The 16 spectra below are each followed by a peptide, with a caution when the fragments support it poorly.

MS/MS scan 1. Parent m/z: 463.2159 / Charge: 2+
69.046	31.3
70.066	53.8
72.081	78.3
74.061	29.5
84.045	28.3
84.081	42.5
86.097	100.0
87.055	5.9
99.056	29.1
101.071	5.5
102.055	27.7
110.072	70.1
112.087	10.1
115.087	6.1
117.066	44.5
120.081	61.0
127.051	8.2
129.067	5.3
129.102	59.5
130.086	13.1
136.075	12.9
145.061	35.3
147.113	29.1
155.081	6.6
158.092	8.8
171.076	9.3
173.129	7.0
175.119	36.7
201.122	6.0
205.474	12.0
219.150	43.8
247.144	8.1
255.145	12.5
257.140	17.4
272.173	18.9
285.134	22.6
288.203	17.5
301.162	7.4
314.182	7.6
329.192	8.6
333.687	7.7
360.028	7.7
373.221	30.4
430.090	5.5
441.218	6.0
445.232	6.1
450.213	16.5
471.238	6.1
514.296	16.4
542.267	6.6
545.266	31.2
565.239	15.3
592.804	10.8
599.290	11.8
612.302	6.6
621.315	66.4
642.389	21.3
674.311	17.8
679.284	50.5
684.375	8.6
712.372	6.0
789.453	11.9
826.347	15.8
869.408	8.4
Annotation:
mz,ion
175.119,y1
450.213,y3
565.239,y4
679.284,y5
826.347,y6
247.144,b2
158.092,y1-NH3
219.150,a2
72.081,immonium V
74.061,immonium T
87.055,immonium N
112.087,immonium R-NH3
120.081,immonium F
Peptide: VFNDTC(pam)R
ID confidence: likely

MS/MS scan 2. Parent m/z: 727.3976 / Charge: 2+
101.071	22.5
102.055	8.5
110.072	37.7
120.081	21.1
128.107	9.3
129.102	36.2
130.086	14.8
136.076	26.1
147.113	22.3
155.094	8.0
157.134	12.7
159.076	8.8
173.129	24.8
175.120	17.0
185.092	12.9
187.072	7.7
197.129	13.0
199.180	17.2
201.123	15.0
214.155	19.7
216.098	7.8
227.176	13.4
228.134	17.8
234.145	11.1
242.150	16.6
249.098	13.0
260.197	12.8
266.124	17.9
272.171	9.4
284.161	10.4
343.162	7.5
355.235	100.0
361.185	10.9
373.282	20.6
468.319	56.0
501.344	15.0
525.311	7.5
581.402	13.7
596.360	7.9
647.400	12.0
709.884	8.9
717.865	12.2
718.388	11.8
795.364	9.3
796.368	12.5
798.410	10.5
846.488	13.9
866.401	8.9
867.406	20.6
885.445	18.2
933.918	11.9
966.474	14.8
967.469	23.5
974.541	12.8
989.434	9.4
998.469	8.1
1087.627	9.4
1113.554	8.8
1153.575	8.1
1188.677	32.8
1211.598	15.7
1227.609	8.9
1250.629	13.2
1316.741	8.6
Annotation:
mz,ion
175.120,y1
846.488,y8
974.541,y9
1087.627,y10
1188.677,y11
1316.741,y12
266.124,b2
249.098,b2-NH3
718.388,parent-H2O^2
101.071,immonium Q
110.072,immonium H
120.081,immonium F
Peptide: HQTLQGVAFPISR
ID confidence: likely

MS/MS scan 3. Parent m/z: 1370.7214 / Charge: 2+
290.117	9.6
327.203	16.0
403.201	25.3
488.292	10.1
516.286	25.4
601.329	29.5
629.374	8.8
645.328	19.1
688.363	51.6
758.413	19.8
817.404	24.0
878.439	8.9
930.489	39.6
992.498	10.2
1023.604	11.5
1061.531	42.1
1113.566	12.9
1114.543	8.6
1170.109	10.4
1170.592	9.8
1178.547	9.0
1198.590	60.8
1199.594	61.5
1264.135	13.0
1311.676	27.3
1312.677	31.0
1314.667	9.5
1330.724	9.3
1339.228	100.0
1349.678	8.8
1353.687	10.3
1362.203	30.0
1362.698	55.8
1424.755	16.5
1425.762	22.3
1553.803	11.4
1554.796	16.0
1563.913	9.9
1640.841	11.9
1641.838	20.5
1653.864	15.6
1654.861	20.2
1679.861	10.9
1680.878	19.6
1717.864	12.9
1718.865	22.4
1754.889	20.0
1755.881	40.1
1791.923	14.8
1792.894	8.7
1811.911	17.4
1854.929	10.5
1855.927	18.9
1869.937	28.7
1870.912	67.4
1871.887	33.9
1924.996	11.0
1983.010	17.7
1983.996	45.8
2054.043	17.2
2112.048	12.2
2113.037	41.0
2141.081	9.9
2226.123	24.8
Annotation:
mz,ion
1178.547,y10
1717.864,y16
1854.929,y17
327.203,b3
1023.604,b9
1653.864,y16-CH4SO
1362.203,parent-NH3^2
1362.698,parent-NH3^2+i
1654.861,y16-CH4SO+i
1718.865,y16+i
1855.927,y17+i
Peptide: LVNLYGLLHGLQAAVAQQDTLM(ox)EAR
ID confidence: long shot
Alternatives: LVLYGHSTQDLPETNARVVGGTEAGR (long shot)
More than one peptide fits the precursor and some of the fragments.

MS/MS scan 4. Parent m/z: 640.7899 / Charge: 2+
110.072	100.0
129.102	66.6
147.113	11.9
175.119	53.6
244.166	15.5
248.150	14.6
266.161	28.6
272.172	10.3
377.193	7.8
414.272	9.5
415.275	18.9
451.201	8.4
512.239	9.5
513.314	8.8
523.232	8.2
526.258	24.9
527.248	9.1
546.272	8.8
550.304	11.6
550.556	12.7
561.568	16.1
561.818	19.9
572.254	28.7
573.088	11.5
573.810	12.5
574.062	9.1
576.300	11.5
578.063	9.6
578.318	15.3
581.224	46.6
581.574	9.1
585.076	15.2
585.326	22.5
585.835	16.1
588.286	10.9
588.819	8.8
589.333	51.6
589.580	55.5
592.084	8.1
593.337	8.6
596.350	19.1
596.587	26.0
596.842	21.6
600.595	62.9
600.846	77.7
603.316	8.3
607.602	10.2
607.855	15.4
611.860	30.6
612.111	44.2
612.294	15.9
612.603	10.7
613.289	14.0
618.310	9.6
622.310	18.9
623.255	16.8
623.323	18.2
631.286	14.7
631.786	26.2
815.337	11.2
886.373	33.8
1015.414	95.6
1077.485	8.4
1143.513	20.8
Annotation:
mz,ion
175.119,y1
523.232,y4
815.337,y6
886.373,y7
1015.414,y8
1143.513,y9
572.254,y9^2
266.161,b2
248.150,b2-H2O
377.193,b3-H2O
631.786,parent-H2O^2
110.072,immonium H
Peptide: HKEAYEC(pam)SSR
ID confidence: likely

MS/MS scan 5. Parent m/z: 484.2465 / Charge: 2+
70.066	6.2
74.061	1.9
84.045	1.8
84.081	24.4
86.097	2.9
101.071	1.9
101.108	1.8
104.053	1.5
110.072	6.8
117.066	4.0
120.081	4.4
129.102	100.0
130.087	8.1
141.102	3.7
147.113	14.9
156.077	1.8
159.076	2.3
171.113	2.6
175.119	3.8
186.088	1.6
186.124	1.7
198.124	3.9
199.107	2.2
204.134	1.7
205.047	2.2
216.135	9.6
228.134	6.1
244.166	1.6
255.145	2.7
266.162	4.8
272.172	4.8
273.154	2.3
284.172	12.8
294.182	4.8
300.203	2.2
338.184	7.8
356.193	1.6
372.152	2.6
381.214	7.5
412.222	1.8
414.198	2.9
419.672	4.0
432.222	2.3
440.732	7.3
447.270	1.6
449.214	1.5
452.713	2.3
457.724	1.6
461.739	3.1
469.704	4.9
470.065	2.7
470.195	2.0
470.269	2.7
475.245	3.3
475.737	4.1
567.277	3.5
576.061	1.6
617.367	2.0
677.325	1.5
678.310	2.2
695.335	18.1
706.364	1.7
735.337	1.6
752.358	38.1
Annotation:
mz,ion
147.113,y1
294.182,y2
381.214,y3
567.277,y4
695.335,y5
752.358,y6
440.732,y7^2
216.135,b2
273.154,b3
129.102,y1-H2O
130.087,y1-NH3
677.325,y5-H2O
678.310,y5-NH3
735.337,y6-NH3
198.124,b2-H2O
199.107,b2-NH3
255.145,b3-H2O
475.245,parent-H2O^2
475.737,parent-NH3^2
372.152,internal-GQE(cam)
84.045,immonium Q-NH3
84.081,immonium K-NH3
101.071,immonium Q
101.108,immonium K
120.081,immonium F
Peptide: SKGQE(cam)SFK
ID confidence: very likely
Mass error: +1.4 ppm

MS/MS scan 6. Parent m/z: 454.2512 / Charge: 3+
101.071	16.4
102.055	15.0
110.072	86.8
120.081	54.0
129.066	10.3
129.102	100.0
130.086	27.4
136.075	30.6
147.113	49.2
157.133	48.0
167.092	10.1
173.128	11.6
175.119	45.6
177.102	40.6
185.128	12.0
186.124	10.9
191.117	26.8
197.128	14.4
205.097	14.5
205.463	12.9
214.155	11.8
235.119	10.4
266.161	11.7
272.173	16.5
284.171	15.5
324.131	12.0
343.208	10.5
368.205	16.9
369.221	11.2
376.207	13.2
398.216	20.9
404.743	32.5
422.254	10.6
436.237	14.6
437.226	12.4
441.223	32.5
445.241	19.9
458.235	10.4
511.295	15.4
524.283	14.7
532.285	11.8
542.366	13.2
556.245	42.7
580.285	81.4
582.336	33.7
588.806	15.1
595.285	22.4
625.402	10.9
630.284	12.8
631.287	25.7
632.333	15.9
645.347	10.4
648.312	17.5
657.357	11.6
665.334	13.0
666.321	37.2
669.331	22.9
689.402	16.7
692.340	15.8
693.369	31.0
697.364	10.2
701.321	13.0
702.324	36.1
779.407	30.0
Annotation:
mz,ion
147.113,y1
284.171,y2
398.216,y3
511.295,y4
582.336,y5
524.283,y9^2
588.806,y10^2
645.347,y11^2
185.128,b2
595.285,b5
666.321,b6
779.407,b7
129.102,y1-H2O
130.086,y1-NH3
266.161,y2-H2O
580.285,y10-NH3^2
648.312,b6-H2O
157.133,a2
102.055,immonium E
110.072,immonium H
Peptide: ALEH(cam)SALAINHK
ID confidence: likely

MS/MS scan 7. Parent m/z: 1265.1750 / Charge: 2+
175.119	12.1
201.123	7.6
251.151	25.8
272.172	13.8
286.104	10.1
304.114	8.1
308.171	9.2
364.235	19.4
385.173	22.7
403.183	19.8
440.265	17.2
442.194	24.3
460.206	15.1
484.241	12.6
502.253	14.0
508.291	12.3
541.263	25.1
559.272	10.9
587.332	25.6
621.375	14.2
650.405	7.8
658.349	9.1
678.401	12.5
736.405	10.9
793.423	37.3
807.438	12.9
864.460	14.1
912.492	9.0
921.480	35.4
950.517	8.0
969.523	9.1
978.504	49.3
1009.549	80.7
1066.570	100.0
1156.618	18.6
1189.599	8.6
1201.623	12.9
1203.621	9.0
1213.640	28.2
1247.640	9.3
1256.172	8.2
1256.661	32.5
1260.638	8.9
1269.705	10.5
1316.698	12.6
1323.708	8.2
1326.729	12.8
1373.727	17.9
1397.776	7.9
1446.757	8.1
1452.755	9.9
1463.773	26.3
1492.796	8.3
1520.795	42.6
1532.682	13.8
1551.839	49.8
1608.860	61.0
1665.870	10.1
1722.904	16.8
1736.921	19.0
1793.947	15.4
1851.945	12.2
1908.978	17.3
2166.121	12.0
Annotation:
mz,ion
175.119,y1
272.172,y2
440.265,y4
587.332,y5
912.492,y8
1009.549,y9
1156.618,y10
1269.705,y11
1551.839,y14
1665.870,y15
1736.921,y16
1908.978,y17
2166.121,y20
251.151,b2
364.235,b3
508.291,b5
621.375,b6
793.423,b7
864.460,b8
978.504,b9
1189.599,b11
1260.638,b12
1373.727,b13
1520.795,b14
1323.708,y12-NH3
1492.796,a14
1256.172,parent-H2O^2
1256.661,parent-NH3^2
201.123,internal-LS
Peptide: LHLSGID(cam)ANPNALFPPVEFPAPR
ID confidence: toss-up
Alternatives: LHLSGIDANPNALFPPVE(cam)FPAPR (long shot)
Positional isomers that this scan does not fully resolve.

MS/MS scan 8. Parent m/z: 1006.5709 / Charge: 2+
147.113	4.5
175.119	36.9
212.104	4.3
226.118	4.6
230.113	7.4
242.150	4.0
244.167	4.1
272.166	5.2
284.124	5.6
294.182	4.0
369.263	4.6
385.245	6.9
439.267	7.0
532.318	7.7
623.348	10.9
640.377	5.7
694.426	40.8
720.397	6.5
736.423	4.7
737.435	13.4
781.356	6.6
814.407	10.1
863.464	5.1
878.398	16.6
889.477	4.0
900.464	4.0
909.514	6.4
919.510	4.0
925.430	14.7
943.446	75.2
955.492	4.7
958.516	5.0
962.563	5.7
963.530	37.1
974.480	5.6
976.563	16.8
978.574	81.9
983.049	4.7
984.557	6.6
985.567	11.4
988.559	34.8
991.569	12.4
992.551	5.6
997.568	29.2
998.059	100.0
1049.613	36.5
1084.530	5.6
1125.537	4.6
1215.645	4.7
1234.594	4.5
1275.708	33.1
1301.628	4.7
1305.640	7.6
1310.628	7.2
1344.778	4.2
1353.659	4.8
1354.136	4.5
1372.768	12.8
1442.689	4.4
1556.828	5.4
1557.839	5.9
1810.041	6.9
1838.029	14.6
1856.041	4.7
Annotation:
mz,ion
175.119,y1
640.377,y6
1049.613,y10
1275.708,y12
909.514,y17^2
737.435,b7
963.530,b9
1372.768,b13
1556.828,b15
1838.029,b18
919.510,b18^2
439.267,y4-NH3
623.348,y6-NH3
736.423,y7-NH3
720.397,b7-NH3
997.568,parent-H2O^2
998.059,parent-NH3^2
226.118,internal-PQ
1557.839,b15+i
Peptide: PPSVVTRPEPQALPSPAIR
ID confidence: very likely
Mass error: +2.9 ppm

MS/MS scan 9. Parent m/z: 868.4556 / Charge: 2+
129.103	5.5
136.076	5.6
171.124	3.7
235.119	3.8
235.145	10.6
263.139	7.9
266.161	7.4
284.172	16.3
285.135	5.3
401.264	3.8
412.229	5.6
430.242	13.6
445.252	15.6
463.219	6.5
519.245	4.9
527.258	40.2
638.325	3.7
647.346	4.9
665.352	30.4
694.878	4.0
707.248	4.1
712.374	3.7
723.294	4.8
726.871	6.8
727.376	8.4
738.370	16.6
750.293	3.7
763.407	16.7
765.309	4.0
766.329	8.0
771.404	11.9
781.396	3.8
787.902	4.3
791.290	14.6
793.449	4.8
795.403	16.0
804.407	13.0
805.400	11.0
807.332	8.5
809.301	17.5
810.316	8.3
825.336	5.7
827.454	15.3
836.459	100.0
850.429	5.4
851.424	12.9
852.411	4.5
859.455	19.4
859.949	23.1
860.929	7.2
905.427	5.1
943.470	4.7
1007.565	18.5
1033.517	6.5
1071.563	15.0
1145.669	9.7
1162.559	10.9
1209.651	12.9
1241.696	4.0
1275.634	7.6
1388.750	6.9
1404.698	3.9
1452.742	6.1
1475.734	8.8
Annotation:
mz,ion
284.172,y2
665.352,y5
793.449,y6
1209.651,y10
412.229,b4
527.258,b5
943.470,b9
1071.563,b10
1452.742,b13
726.871,b13^2
795.403,b14^2
129.103,y1-H2O
266.161,y2-H2O
445.252,y7-NH3^2
1007.565,b10-CH4SO
1388.750,b13-CH4SO
836.459,parent-CH4SO^2
859.455,parent-H2O^2
859.949,parent-NH3^2
519.245,internal-PHFH
727.376,b13^2+i
Peptide: APSRN(deam)GM(ox)VLKPHFHK
ID confidence: likely

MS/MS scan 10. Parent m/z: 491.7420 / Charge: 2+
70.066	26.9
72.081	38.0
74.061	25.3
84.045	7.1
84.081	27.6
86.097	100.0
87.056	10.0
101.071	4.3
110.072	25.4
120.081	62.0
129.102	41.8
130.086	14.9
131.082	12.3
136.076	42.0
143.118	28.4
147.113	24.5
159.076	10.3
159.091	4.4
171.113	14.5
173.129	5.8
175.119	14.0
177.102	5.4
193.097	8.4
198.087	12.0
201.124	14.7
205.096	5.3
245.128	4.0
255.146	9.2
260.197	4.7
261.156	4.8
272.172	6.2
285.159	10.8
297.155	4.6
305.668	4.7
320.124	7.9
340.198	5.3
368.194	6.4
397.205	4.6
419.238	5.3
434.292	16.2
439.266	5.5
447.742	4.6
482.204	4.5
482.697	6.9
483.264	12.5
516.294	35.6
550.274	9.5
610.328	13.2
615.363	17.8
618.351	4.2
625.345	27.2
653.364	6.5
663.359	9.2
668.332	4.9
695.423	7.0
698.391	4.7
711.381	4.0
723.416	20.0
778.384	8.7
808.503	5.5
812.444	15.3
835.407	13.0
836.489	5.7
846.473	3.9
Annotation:
mz,ion
175.119,y1
550.274,y4
663.359,y5
778.384,y6
835.407,y7
205.096,b2
320.124,b3
177.102,a2
86.097,immonium L/I
87.056,immonium N
120.081,immonium F
Peptide: FGDLNNFR
ID confidence: likely

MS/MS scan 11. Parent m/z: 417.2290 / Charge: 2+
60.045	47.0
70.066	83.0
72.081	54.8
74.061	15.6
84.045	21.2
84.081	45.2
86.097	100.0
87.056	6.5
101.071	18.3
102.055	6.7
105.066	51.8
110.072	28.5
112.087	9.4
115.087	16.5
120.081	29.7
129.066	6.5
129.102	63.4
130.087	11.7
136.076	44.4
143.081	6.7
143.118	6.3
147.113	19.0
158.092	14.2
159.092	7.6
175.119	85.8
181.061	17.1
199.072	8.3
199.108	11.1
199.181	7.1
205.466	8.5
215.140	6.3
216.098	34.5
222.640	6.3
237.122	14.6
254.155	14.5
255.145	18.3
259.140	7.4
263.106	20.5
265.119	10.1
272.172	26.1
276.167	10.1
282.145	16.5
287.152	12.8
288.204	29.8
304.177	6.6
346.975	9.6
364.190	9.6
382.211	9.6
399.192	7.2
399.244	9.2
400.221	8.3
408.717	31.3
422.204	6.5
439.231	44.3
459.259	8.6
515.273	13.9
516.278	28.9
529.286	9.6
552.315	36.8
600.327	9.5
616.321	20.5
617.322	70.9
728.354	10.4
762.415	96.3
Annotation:
mz,ion
175.119,y1
276.167,y2
439.231,y3
552.315,y4
762.415,y6
282.145,b3
158.092,y1-NH3
259.140,y2-NH3
422.204,y3-NH3
265.119,b3-NH3
408.717,parent-NH3^2
72.081,immonium V
74.061,immonium T
86.097,immonium L/I
112.087,immonium R-NH3
136.076,immonium Y
Peptide: AQ(-nh3)VIYTR
ID confidence: likely

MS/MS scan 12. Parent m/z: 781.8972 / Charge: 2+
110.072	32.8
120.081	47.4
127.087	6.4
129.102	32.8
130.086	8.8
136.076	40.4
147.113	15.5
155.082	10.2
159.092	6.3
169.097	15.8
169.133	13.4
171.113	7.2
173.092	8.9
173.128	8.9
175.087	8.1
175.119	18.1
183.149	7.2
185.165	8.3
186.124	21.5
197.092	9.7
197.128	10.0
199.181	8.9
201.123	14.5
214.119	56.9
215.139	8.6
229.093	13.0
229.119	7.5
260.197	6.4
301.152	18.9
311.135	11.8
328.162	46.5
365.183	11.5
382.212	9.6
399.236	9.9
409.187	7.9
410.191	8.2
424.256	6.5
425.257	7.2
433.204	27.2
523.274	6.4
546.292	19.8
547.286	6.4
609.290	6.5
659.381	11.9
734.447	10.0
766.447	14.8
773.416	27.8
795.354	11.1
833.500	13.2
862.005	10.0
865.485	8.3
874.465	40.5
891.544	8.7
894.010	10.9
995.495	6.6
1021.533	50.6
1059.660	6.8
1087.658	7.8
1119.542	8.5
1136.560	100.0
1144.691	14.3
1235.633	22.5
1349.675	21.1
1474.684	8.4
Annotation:
mz,ion
433.204,y3
546.292,y4
773.416,y6
874.465,y7
1021.533,y8
1136.560,y9
1235.633,y10
1349.675,y11
214.119,b2
328.162,b3
1119.542,y9-NH3
197.092,b2-NH3
311.135,b3-NH3
186.124,a2
229.093,internal-NN
399.236,internal-IRE
120.081,immonium F
Peptide: VNNVDFTNIIREE
ID confidence: near certain
Mass error: +4.0 ppm

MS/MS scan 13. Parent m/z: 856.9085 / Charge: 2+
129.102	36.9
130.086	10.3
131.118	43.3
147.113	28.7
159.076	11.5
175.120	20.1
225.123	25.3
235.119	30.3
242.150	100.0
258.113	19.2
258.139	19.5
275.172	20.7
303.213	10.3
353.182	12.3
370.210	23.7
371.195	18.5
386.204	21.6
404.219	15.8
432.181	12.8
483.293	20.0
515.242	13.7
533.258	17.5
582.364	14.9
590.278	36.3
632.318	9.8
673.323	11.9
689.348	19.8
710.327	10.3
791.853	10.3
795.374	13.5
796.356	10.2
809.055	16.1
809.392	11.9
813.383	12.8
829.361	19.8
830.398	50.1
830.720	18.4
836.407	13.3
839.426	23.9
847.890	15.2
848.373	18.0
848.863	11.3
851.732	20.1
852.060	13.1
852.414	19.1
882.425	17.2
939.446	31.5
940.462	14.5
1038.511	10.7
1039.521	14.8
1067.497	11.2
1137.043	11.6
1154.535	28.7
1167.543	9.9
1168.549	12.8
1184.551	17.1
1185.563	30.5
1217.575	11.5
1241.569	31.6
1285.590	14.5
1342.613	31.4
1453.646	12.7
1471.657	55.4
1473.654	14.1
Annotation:
mz,ion
147.113,y1
275.172,y2
404.219,y3
590.278,y4
689.348,y5
852.414,y6
939.446,y7
1067.497,y8
1154.535,y9
1241.569,y10
1342.613,y11
1471.657,y12
242.150,b2
371.195,b3
129.102,y1-H2O
130.086,y1-NH3
386.204,y3-H2O
1453.646,y12-H2O
791.853,y13-NH3^2
225.123,b2-NH3
353.182,b3-H2O
847.890,parent-H2O^2
Peptide: LQETSSQSYVE(cam)EQK
ID confidence: likely

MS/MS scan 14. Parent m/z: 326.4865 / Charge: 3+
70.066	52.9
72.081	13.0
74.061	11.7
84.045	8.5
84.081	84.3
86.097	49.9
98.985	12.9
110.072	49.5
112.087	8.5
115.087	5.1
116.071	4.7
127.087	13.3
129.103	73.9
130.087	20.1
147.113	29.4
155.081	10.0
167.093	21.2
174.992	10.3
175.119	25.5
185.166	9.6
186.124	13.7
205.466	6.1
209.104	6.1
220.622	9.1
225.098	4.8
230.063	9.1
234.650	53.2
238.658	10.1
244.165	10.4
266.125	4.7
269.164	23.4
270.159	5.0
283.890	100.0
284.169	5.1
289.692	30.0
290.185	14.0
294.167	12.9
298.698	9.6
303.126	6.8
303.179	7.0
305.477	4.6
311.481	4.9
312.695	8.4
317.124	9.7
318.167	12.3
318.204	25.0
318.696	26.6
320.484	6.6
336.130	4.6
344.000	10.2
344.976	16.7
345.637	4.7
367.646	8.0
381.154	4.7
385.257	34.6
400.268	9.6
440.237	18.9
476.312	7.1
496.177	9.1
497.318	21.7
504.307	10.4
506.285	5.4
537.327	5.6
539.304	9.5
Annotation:
mz,ion
147.113,y1
74.061,y1^2
244.165,y2
266.125,b2
381.154,b3
496.177,b4
317.124,b5^2
367.646,b6^2
129.103,y1-H2O
130.087,y1-NH3
167.093,a1
320.484,parent-H2O^3
70.066,immonium P
84.081,immonium K-NH3
110.072,immonium H
Peptide: H(cam)ADDHTPK
ID confidence: long shot
Alternatives: (cam)-HADDHTPK (long shot); HAD(cam)DHTPK (long shot)
Positional isomers that this scan does not fully resolve.

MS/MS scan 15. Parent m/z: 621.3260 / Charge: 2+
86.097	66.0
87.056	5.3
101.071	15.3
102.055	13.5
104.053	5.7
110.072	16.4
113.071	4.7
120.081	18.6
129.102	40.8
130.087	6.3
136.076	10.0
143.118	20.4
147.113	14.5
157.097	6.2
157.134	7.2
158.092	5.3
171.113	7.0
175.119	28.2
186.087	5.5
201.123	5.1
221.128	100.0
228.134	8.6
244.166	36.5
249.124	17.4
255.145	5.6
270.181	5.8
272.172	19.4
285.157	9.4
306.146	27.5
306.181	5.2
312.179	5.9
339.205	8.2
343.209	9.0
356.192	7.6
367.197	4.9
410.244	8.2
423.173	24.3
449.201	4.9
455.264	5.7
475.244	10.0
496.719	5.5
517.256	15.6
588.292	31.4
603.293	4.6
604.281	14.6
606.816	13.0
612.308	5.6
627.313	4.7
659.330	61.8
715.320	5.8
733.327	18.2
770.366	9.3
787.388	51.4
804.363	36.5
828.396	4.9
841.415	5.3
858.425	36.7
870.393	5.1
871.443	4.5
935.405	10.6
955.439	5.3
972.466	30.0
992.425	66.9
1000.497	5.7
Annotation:
mz,ion
175.119,y1
272.172,y2
343.209,y3
517.256,y4
588.292,y5
659.330,y6
787.388,y7
858.425,y8
972.466,y9
157.097,b2
270.181,b3
455.264,b5
158.092,y1-NH3
255.145,y2-NH3
770.366,y7-NH3
955.439,y9-NH3
367.197,b4-NH3
129.102,a2
143.118,internal-GL-CO
171.113,internal-GL
186.087,internal-NA
228.134,internal-LN
285.157,internal-GLN
356.192,internal-GLNA
86.097,immonium L/I
87.056,immonium N
101.071,immonium Q
Peptide: VGLNAQAAC(pam)APR
ID confidence: likely

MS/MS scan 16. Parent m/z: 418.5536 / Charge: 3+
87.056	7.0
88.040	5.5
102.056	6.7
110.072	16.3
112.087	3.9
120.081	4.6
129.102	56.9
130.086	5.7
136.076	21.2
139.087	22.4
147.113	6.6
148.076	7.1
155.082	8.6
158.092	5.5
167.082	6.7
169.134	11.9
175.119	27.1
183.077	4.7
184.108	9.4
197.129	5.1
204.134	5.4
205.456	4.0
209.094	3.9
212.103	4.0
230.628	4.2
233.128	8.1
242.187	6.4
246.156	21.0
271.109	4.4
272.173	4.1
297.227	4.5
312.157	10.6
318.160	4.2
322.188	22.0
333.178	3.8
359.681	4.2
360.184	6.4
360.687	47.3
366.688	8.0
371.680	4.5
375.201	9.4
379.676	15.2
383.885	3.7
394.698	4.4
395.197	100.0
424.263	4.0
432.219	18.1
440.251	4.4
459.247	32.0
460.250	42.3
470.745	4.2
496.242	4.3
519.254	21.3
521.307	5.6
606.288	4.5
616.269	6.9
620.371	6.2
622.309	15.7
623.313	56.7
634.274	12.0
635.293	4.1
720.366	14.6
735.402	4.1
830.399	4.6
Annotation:
mz,ion
175.119,y1
246.156,y2
375.201,y3
432.219,y4
519.254,y5
634.274,y6
830.399,y8
183.077,b2
424.263,b4
521.307,b5
620.371,b6
735.402,b7
158.092,y1-NH3
616.269,y6-H2O
470.745,y9-H2O^2
496.242,b10-NH3^2
155.082,a2
312.157,internal-PVD
440.251,internal-KPVD
88.040,immonium D
102.056,immonium E
112.087,immonium R-NH3
Peptide: (pyro)-EALKPVDSGEAR
ID confidence: likely

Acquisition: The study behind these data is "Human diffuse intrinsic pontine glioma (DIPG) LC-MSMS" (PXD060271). Taxon: Homo sapiens. The study examines how H3.3K27M oncohistones drive CREB5/ID1 expression to sustain stem-like states in diffuse intrinsic pontine glioma (DIPG) cells, and how CREB5 works with the chromatin remodeler BRG1. This dataset is an anti-Flag immunoprecipitation mass spectrometry experiment in DIPG cells, comparing a Flag-tagged bait with an empty vector control. Protein digestion was performed with trypsin. The mass spectrometer used was Q Exactive HF, with HCD as the fragmentation method.